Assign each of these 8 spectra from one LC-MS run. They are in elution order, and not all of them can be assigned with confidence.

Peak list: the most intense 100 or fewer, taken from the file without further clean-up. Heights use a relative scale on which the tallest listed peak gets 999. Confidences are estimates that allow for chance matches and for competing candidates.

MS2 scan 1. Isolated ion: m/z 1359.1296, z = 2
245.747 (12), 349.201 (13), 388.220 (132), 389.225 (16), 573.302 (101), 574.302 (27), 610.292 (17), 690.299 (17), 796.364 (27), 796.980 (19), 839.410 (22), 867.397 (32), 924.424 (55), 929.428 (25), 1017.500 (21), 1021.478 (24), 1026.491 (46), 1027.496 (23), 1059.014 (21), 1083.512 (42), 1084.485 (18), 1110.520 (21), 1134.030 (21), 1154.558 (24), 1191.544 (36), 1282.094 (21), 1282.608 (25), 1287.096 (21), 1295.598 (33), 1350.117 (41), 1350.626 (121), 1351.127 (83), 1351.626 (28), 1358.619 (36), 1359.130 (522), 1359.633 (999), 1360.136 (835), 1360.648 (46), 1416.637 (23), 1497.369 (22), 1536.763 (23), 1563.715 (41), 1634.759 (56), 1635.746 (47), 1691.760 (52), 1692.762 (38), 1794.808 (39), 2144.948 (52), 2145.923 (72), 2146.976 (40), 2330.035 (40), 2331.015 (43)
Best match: GPP[Oxidation]GERGEAGPP[Oxidation]GPAGFAGPP[Oxidation]GADGQP[Oxidation]GAK
Probability correct: 40%
Fragment annotation:
- y_4, 388.220
- y_4 13C, 389.225
- y_6, 573.302
- y_6 13C, 574.302
- b_6, 610.292
- b_8, 796.364
- b_9, 867.397
- b_10, 924.424
- y_10, 929.428
- b_11, 1021.478
- y_11, 1026.491
- y_11 13C, 1027.496
- y_12, 1083.512
- y_13, 1154.558
- b_13, 1191.544
- y_28(2+), 1282.094
- parent-H2O(2+), 1350.117
- parent-NH3(2+), 1350.626
- parent-NH3(2+) 13C, 1351.127
- parent-NH3(2+) 13C2, 1351.626
- parent(2+), 1359.130
- parent(2+) 13C, 1359.633
- parent(2+) 13C2, 1360.136
- parent(2+) 13C3, 1360.648
- b_16, 1416.637
- b_17, 1563.715
- b_18, 1634.759
- b_19, 1691.760
- b_19 13C, 1692.762
- b_24, 2144.948
- b_26, 2330.035

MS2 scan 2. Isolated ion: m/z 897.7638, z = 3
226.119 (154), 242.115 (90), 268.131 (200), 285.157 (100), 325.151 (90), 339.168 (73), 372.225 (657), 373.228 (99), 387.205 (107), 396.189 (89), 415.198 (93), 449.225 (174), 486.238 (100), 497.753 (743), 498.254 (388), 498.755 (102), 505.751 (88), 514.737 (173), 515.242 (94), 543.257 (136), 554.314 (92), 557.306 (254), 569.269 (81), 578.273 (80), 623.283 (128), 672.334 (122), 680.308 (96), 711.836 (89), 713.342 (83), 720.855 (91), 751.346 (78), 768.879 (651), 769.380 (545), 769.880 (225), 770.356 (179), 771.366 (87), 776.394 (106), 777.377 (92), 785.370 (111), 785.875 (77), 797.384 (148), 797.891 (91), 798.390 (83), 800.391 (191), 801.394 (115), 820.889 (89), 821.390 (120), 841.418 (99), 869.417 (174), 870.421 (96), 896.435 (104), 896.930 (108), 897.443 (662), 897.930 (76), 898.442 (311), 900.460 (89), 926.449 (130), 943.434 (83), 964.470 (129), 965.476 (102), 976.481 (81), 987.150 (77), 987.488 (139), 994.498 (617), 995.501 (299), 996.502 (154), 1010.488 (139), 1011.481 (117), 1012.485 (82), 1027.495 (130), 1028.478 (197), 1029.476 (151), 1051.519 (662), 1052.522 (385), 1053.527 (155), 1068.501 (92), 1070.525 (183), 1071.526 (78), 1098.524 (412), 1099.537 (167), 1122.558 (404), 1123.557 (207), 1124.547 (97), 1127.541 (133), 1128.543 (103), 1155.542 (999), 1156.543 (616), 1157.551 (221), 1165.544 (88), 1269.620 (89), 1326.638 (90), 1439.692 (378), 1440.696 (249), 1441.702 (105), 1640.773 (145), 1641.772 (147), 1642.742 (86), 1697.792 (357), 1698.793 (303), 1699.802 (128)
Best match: VSAGERGEP[Oxidation]GAP[Oxidation]GPAGFAGPPGADGQPGAK
Probability correct: 30%
Fragment annotation:
- internal QP, 226.119
- internal P[Oxidation]GA, 242.115
- internal P[Oxidation]GP, 268.131
- internal AP[Oxidation]GP, 339.168
- y_4, 372.225
- y_4 13C, 373.228
- internal P[Oxidation]GPAG, 396.189
- y_10(2+), 449.225
- y_11(2+), 497.753
- y_11(2+) 13C, 498.254
- y_11(2+) 13C2, 498.755
- internal P[Oxidation]GPAGF, 543.257
- y_6, 557.306
- y_7, 672.334
- b_16(2+), 711.836
- b_17(2+), 785.370
- b_17(2+) 13C, 785.875
- y_9, 800.391
- y_9 13C, 801.394
- b_18(2+), 820.889
- b_18(2+) 13C, 821.390
- y_11-H2O, 976.481
- y_11, 994.498
- y_11 13C, 995.501
- y_11 13C2, 996.502
- b_23(2+), 1010.488
- y_12, 1051.519
- y_12 13C, 1052.522
- y_12 13C2, 1053.527
- y_13, 1122.558
- y_13 13C, 1123.557
- y_25(2+), 1124.547
- y_14, 1269.620
- y_15, 1326.638
- b_18, 1640.773
- b_18 13C, 1641.772
- b_19, 1697.792
- b_19 13C, 1698.793
- b_19 13C2, 1699.802

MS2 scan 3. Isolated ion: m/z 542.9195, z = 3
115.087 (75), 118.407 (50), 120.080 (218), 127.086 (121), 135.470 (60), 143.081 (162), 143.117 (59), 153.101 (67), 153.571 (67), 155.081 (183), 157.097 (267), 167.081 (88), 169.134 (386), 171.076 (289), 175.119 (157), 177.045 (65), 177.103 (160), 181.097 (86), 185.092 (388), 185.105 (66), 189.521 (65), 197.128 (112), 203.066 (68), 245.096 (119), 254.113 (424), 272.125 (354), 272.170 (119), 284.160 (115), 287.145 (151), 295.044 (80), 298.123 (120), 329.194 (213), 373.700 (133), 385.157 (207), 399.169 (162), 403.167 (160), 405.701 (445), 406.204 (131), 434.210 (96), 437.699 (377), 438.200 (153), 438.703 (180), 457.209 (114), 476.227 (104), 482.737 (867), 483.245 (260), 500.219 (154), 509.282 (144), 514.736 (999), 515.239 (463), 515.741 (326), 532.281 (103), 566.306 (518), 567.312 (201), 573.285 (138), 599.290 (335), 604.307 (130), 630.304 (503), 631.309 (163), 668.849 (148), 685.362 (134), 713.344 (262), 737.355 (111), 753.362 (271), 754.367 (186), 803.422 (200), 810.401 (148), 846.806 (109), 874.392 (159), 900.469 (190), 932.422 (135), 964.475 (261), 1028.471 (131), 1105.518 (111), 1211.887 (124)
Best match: SP[Oxidation]AMPVPGPM[Oxidation]GPM[Oxidation]GPR
Probability correct: 35%
Not ruled out: SP[Oxidation]AMPVPGP[Oxidation]MGPM[Oxidation]GPR (prob. 15%); SPAM[Oxidation]PVPGPM[Oxidation]GPM[Oxidation]GPR (prob. 5%)
The fragments leave the site open.
Fragment annotation (first sequence):
- y_1, 175.119
- b_3-H2O, 254.113
- b_3, 272.125
- y_2, 272.170
- y_5(2+), 287.145
- y_3, 329.194
- b_4-H2O, 385.157
- internal PGPM[Oxidation], 399.169
- b_4, 403.167
- y_8-CH4SO(2+), 405.701
- y_8-CH4SO(2+) 13C, 406.204
- y_8(2+), 437.699
- y_8(2+) 13C, 438.200
- y_4, 476.227
- y_10-CH4SO(2+), 482.737
- b_5, 500.219
- y_5-CH4SO, 509.282
- y_10(2+), 514.736
- y_10(2+) 13C, 515.239
- y_10(2+) 13C2, 515.741
- y_6-CH4SO, 566.306
- y_6-CH4SO 13C, 567.312
- y_5, 573.285
- b_6, 599.290
- y_6, 630.304
- y_6 13C, 631.309
- y_7-CH4SO, 713.344
- b_8, 753.362
- b_8 13C, 754.367
- y_8, 874.392
- y_10-CH4SO, 964.475
- y_10, 1028.471

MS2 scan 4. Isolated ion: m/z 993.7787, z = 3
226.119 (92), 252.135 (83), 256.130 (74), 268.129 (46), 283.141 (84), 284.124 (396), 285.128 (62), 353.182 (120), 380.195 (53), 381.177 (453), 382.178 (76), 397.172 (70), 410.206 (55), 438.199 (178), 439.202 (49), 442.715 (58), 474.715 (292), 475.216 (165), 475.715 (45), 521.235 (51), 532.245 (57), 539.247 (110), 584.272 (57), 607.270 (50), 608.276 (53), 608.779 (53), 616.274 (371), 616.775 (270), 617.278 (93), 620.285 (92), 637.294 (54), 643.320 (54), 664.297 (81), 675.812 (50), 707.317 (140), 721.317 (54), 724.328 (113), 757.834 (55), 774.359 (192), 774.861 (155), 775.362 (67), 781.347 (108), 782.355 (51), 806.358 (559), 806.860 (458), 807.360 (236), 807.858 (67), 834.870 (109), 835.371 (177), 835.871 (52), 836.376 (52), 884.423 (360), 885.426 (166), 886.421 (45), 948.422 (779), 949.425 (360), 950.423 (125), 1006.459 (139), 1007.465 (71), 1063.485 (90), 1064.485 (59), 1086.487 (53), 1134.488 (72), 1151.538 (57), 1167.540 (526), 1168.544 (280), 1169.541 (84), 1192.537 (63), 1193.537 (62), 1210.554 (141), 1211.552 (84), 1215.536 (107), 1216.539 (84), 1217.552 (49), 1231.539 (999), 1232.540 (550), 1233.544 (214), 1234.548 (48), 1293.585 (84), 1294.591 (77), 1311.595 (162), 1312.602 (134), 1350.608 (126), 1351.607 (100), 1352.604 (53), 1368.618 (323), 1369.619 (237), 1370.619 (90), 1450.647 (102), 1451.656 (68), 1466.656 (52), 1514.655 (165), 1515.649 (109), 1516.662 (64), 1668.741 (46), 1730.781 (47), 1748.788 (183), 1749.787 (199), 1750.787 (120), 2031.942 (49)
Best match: GPP[Oxidation]GPAGSSGPQGFTGPPGEPGEAGASGP[Oxidation]M[Oxidation]GP[Oxidation]R
Probability correct: 65%
Not ruled out: GPPGP[Oxidation]AGSSGPQGFTGPPGEPGEAGASGP[Oxidation]M[Oxidation]GP[Oxidation]R (prob. 5%)
The fragments leave the site open.
Fragment annotation (first sequence):
- internal PQ, 226.119
- internal GPP, 252.135
- internal TGP, 256.130
- b_3, 268.129
- internal GPQ, 283.141
- internal PGE, 284.124
- internal PGE 13C, 285.128
- internal TGPP, 353.182
- internal PPGE, 381.177
- internal PPGE 13C, 382.178
- internal PGEPG, 438.199
- internal PGEPG 13C, 439.202
- y_10-CH4SO(2+), 442.715
- y_10(2+), 474.715
- y_10(2+) 13C, 475.216
- y_10(2+) 13C2, 475.715
- y_13-CH4SO(2+), 584.272
- y_13-H2O(2+), 607.270
- y_13(2+), 616.274
- y_13(2+) 13C, 616.775
- y_13(2+) 13C2, 617.278
- b_8, 637.294
- b_9, 724.328
- y_16(2+), 757.834
- y_17-CH4SO(2+), 774.359
- y_17-CH4SO(2+) 13C, 774.861
- y_17-CH4SO(2+) 13C2, 775.362
- b_10, 781.347
- b_10 13C, 782.355
- y_17(2+), 806.358
- y_17(2+) 13C, 806.860
- y_17(2+) 13C2, 807.360
- y_17(2+) 13C3, 807.858
- y_18(2+), 834.870
- y_18(2+) 13C, 835.371
- y_18(2+) 13C2, 835.871
- y_18(2+) 13C3, 836.376
- y_10-CH4SO, 884.423
- y_10-CH4SO 13C, 885.426
- y_10-CH4SO 13C2, 886.421
- y_10, 948.422
- y_10 13C, 949.425
- y_10 13C2, 950.423
- b_12, 1006.459
- b_12 13C, 1007.465
- b_13, 1063.485
- b_13 13C, 1064.485
- y_12, 1134.488
- y_13-CH4SO, 1167.540
- y_13-CH4SO 13C, 1168.544
- y_13-CH4SO 13C2, 1169.541
- b_14-H2O, 1192.537
- b_14-H2O 13C, 1193.537
- b_14, 1210.554
- b_14 13C, 1211.552
- y_26(2+), 1215.536
- y_13, 1231.539
- y_13 13C, 1232.540
- y_13 13C2, 1233.544
- y_13 13C3, 1234.548
- b_15-H2O, 1293.585
- b_15-H2O 13C, 1294.591
- b_15, 1311.595
- b_15 13C, 1312.602
- b_16-H2O, 1350.608
- b_16-H2O 13C, 1351.607
- b_16-H2O 13C2, 1352.604
- b_16, 1368.618
- b_16 13C, 1369.619
- b_16 13C2, 1370.619
- y_16, 1514.655
- y_16 13C, 1515.649
- y_16 13C2, 1516.662
- y_18, 1668.741
- b_20-H2O, 1730.781
- b_20, 1748.788
- b_20 13C, 1749.787
- b_20 13C2, 1750.787

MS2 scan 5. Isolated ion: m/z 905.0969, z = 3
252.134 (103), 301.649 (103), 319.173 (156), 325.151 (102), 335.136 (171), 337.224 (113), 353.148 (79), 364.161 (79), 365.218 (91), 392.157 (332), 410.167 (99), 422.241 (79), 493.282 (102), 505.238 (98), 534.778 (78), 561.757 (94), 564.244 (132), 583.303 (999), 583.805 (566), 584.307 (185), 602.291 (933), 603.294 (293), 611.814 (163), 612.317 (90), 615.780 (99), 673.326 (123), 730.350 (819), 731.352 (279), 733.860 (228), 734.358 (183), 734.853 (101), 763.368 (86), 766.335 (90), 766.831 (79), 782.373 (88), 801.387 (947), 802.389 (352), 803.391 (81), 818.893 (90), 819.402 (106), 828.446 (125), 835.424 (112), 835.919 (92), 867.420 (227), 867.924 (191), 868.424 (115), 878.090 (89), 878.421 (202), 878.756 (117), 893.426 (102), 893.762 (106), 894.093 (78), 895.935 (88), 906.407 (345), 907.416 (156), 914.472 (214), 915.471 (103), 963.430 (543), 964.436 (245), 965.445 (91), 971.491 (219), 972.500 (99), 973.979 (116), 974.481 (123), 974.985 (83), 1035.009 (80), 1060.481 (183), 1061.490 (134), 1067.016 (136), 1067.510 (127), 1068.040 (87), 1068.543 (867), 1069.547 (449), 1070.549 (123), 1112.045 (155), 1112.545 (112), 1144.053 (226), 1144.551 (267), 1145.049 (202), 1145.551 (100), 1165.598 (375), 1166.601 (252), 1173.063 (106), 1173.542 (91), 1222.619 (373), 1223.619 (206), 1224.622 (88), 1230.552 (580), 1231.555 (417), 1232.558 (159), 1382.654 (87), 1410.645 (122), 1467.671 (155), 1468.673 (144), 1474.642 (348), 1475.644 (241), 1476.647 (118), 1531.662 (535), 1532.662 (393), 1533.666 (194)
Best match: QGPGGPSGERGPP[Oxidation]GPM[Oxidation]GPPGLAGAPGESGR
Probability correct: 50%
Not ruled out: QGPGGPSGERGPP[Oxidation]GP[Oxidation]MGPPGLAGAPGESGR (prob. 20%)
The fragments leave the site open.
Fragment annotation (first sequence):
- internal GPP, 252.134
- y_6(2+), 301.649
- y_3, 319.173
- internal GPP[Oxidation]G, 325.151
- internal PPGL, 365.218
- y_5, 505.238
- y_12(2+), 534.778
- b_7-NH3, 564.244
- y_13(2+), 583.303
- y_13(2+) 13C, 583.805
- y_13(2+) 13C2, 584.307
- y_6, 602.291
- y_6 13C, 603.294
- y_14(2+), 611.814
- y_14(2+) 13C, 612.317
- b_14-NH3(2+), 615.780
- y_7, 673.326
- y_8, 730.350
- y_8 13C, 731.352
- y_16(2+), 733.860
- y_16(2+) 13C, 734.358
- y_16(2+) 13C2, 734.853
- b_17-NH3(2+), 766.335
- b_17-NH3(2+) 13C, 766.831
- y_9, 801.387
- y_9 13C, 802.389
- y_9 13C2, 803.391
- y_18(2+), 818.893
- y_18(2+) 13C, 819.402
- y_19-CH4SO(2+), 835.424
- y_19-CH4SO(2+) 13C, 835.919
- y_19(2+), 867.420
- y_19(2+) 13C, 867.924
- y_19(2+) 13C2, 868.424
- y_20(2+), 895.935
- y_10, 914.472
- y_10 13C, 915.471
- b_11-NH3, 963.430
- b_11-NH3 13C, 964.436
- b_11-NH3 13C2, 965.445
- y_11, 971.491
- y_11 13C, 972.500
- y_21(2+), 973.979
- y_21(2+) 13C, 974.481
- y_21(2+) 13C2, 974.985
- y_23-CH4SO(2+), 1035.009
- b_12-NH3, 1060.481
- b_12-NH3 13C, 1061.490
- y_23(2+), 1067.016
- y_23(2+) 13C, 1067.510
- y_12, 1068.543
- y_12 13C, 1069.547
- y_12 13C2, 1070.549
- y_13, 1165.598
- y_13 13C, 1166.601
- b_13-NH3, 1173.542
- y_14, 1222.619
- y_14 13C, 1223.619
- y_14 13C2, 1224.622
- b_14-NH3, 1230.552
- b_14-NH3 13C, 1231.555
- b_14-NH3 13C2, 1232.558
- b_16-NH3, 1474.642
- b_16-NH3 13C, 1475.644
- b_16-NH3 13C2, 1476.647
- b_17-NH3, 1531.662
- b_17-NH3 13C, 1532.662
- b_17-NH3 13C2, 1533.666

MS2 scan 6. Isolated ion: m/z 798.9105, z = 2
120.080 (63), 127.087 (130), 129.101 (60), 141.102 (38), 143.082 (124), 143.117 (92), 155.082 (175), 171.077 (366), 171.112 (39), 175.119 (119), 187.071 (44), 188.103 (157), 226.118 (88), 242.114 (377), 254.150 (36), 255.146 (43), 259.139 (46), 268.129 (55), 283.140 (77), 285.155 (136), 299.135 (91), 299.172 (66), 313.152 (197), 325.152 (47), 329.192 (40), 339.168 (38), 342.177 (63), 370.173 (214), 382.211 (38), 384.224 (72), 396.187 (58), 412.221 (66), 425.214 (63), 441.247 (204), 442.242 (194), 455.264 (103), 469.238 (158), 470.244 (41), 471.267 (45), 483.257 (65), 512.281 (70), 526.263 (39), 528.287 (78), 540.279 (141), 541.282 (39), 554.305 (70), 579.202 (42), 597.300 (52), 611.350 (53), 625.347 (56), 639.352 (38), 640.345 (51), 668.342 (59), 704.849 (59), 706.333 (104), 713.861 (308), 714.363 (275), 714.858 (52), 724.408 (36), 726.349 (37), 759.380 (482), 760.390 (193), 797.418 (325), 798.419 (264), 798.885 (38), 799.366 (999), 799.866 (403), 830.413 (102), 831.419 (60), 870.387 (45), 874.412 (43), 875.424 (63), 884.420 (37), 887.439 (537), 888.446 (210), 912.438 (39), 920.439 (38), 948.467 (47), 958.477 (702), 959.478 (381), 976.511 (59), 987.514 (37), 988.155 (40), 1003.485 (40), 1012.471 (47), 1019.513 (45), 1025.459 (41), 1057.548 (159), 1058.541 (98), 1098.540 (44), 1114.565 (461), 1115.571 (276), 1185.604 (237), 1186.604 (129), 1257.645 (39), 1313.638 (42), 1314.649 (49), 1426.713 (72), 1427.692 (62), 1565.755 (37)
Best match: GLPGSAGVAGAP[Oxidation]GFP[Oxidation]GPR
Probability correct: 70%
Fragment annotation:
- imm F, 120.080
- internal PG-CO, 127.087
- internal P[Oxidation]G-CO, 143.082
- a_2, 143.117
- internal PG, 155.082
- internal P[Oxidation]G, 171.077
- b_2, 171.112
- y_1, 175.119
- internal PGS, 242.114
- y_2-NH3, 255.146
- internal P[Oxidation]GP, 268.129
- internal GVAG, 285.155
- internal GAP[Oxidation]G, 299.135
- internal AGVA, 299.172
- internal PGSA, 313.152
- y_3, 329.192
- internal PGSAG, 370.173
- a_5, 384.224
- b_5, 412.221
- y_4-NH3, 425.214
- y_4, 442.242
- a_6, 455.264
- b_6, 483.257
- a_7, 512.281
- b_7, 540.279
- b_7 13C, 541.282
- a_8, 611.350
- b_8, 639.352
- y_16-H2O(2+), 704.849
- y_16(2+), 713.861
- y_16(2+) 13C, 714.363
- y_7, 759.380
- y_7 13C, 760.390
- y_8, 830.413
- y_8 13C, 831.419
- y_9, 887.439
- y_9 13C, 888.446
- y_10, 958.477
- y_10 13C, 959.478
- y_11, 1057.548
- y_12, 1114.565
- y_12 13C, 1115.571
- y_13, 1185.604
- y_13 13C, 1186.604
- y_16, 1426.713

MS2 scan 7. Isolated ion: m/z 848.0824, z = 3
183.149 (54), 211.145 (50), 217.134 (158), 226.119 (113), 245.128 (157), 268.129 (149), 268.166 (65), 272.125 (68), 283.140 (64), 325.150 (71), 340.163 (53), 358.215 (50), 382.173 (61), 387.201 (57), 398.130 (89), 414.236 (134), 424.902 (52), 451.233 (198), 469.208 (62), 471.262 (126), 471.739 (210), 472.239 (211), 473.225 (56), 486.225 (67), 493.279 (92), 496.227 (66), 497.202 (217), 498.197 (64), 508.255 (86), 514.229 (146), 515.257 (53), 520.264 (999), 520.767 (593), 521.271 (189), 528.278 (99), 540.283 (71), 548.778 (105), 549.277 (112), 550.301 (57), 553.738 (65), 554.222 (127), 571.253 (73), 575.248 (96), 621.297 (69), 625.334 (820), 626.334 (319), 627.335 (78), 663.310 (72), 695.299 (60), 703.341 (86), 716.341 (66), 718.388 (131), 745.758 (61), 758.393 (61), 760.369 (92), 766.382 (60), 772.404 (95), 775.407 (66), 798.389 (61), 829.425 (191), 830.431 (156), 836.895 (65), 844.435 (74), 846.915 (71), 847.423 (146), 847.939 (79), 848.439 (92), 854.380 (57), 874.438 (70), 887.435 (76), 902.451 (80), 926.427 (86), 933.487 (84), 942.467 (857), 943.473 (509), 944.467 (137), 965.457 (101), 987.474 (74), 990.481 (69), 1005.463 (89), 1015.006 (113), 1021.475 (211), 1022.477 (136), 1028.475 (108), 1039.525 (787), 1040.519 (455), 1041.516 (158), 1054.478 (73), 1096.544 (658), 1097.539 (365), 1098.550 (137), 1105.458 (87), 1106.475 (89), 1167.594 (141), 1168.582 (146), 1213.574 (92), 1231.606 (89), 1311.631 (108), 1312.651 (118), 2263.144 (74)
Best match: no confident match

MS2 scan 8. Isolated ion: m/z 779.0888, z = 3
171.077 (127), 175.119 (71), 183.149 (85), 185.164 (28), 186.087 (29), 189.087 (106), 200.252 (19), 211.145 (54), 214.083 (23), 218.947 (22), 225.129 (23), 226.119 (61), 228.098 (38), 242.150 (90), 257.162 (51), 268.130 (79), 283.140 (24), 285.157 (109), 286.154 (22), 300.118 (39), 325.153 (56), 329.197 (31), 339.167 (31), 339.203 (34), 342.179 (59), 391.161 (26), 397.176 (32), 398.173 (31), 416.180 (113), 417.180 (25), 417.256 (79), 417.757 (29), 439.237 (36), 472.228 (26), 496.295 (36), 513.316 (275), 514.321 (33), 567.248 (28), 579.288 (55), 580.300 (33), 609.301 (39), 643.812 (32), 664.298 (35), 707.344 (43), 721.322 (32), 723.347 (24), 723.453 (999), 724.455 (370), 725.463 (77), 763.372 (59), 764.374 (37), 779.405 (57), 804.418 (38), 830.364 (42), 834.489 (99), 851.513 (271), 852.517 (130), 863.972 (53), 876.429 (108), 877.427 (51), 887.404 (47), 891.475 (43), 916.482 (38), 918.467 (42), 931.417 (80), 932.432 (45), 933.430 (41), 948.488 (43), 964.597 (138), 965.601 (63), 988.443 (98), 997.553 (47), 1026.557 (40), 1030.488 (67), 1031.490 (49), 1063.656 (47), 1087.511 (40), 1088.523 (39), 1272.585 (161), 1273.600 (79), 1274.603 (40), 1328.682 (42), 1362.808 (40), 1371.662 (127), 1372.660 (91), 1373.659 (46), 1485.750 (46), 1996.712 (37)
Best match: GVQGPP[Oxidation]GPP[Oxidation]GPP[Oxidation]GEVIQPLPIQR
Probability correct: 65%
Fragment annotation:
- internal P[Oxidation]G, 171.077
- y_1, 175.119
- internal PL-CO, 183.149
- internal QG, 186.087
- internal PL, 211.145
- internal QP, 226.119
- internal IQ, 242.150
- y_4(2+), 257.162
- b_3-NH3, 268.130
- internal QGP, 283.140
- b_3, 285.157
- y_2-NH3, 286.154
- internal P[Oxidation]GE, 300.118
- b_4-NH3, 325.153
- internal IQP, 339.203
- b_4, 342.179
- internal PP[Oxidation]GE, 397.176
- b_5, 439.237
- y_4-NH3, 496.295
- y_4, 513.316
- y_4 13C, 514.321
- b_7, 609.301
- y_6, 723.453
- y_6 13C, 724.455
- y_6 13C2, 725.463
- y_7-NH3, 834.489
- y_7, 851.513
- y_7 13C, 852.517
- y_16(2+), 863.972
- b_10, 876.429
- b_10 13C, 877.427
- y_8, 964.597
- y_8 13C, 965.601
- y_19(2+), 997.553
- y_9, 1063.656
- b_14, 1272.585
- b_15, 1371.662
- b_15 13C, 1372.660
- b_15 13C2, 1373.659

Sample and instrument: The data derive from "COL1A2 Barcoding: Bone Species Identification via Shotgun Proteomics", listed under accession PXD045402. Recorded for this sample: material: bone; organism: Xiphias gladius (swordfish); extract: EDTA-decalcified, heat-gelatinized collagen, trypsin digest. Peptides were generated by digestion with trypsin. How were the spectra acquired? On Q Exactive, using HCD.